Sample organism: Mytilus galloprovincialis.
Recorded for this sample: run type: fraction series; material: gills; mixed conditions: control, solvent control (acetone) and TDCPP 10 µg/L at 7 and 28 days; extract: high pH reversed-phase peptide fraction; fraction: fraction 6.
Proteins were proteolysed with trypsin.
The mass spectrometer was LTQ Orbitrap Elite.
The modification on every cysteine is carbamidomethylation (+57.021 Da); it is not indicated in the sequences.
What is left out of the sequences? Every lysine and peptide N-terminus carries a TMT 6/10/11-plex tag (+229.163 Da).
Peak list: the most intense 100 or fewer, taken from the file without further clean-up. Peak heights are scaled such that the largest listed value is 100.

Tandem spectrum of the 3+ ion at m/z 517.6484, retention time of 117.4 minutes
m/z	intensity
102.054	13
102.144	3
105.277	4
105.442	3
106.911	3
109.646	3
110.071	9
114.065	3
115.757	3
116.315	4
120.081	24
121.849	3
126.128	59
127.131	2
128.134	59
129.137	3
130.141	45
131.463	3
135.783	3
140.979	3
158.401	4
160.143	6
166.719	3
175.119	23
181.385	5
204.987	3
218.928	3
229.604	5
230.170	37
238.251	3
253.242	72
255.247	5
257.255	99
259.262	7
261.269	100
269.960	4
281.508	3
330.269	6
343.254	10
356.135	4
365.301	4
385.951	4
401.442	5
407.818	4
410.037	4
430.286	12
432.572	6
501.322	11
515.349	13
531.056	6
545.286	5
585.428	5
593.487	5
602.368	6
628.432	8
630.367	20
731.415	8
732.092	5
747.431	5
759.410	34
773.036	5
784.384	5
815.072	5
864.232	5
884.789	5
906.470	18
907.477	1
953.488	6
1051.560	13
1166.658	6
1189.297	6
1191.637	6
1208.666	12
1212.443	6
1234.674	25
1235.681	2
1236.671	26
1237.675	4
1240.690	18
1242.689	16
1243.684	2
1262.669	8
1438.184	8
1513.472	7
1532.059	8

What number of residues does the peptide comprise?
Peptide length = 9 residues.

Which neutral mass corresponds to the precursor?
The expression (m/z − 1.00728) × 3 evaluates to 1549.923 Da.

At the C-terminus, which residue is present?
Arginine (R).

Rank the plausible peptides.
LSAEEFLKR, probability 99%

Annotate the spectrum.
126.128 tag reporter
128.134 tag reporter
130.141 tag reporter
230.170 cleaved tag
759.410 b5
120.081 imm. F
175.119 y1
630.367 b4
906.470 b6
515.349 y2-NH3
102.054 imm. E
430.286 b2
501.322 b3
343.254 b1
731.415 a5
628.432 y3-NH3
602.368 a4
129.137 tag reporter
127.131 tag reporter
907.477 b6 isotope

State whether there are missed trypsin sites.
1 found, after K8.

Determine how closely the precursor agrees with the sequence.
m/z calculated: 517.6484. Resulting error: 0.0 ppm.

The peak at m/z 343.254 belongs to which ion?
You are looking at b1 at m/z 343.254, which corresponds to the first residue (L), charge 1+.